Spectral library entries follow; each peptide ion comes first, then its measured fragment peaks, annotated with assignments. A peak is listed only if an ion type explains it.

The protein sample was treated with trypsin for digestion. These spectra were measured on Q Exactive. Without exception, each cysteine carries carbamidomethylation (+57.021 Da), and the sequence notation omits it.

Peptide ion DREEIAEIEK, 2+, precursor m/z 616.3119
102.055 16 = Imm-E,
129.102 60 = y1-H2O,
130.086 30 = y1-NH3,
147.113 39 = y1,
243.133 3 = internal EI,
255.107 3 = b2-NH3,
258.144 39 = y2-H2O,
276.155 20 = y2,
389.240 8 = y3,
530.220 8 = b4,
558.796 9 = y9++,
589.321 2 = y5,
607.302 10 = p-H2O++,
607.794 4 = p-NH3++,
643.311 10 = b5,
686.348 3 = a6,
714.341 21 = b6,
815.394 14 = a7,
843.384 100 = b7,
928.470 10 = a8,
956.469 26 = b8,
1057.516 15 = a9,
1085.514 24 = b9
Match probability: 99%